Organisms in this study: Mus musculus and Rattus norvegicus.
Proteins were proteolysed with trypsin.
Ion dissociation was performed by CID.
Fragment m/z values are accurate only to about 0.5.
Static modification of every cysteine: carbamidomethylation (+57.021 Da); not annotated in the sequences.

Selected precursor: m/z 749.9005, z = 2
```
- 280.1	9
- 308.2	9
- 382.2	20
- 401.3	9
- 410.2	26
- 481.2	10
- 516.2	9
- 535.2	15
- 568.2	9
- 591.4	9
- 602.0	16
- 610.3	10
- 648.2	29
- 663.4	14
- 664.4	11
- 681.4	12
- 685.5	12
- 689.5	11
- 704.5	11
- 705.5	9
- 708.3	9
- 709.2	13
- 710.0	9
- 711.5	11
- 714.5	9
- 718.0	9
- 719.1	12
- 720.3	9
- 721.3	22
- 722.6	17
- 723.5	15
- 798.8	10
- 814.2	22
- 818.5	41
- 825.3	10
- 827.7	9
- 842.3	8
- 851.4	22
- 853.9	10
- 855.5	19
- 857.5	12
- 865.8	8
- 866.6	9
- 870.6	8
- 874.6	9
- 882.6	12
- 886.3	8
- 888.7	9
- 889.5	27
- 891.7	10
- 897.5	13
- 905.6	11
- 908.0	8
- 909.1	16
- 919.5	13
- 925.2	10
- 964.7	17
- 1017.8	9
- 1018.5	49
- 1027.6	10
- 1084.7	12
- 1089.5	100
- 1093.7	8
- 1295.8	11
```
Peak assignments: 535.2: y5, 818.5: y8, 889.5: y9, 1018.5: y10, 1089.5: y11, 410.2: b4, 481.2: b5, 610.3: b6, 681.4: b7, 851.4: b9, 964.7: b10, 1093.7: b11, 1295.8: b13, 663.4: b7-H2O, 382.2: a4
Possible sequences:
* KIGE(-h2o)AEAAVIEAMGK (fairly confident, 85%)
Mods: dehydration on E4
Molecular formula: C65H111N17O21S
Precursor mass error: +0.2 ppm
Intensity explained: 40%
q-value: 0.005
Order not shown by the fragments: K1-E4, A8-V9, A12-M13, G14-K15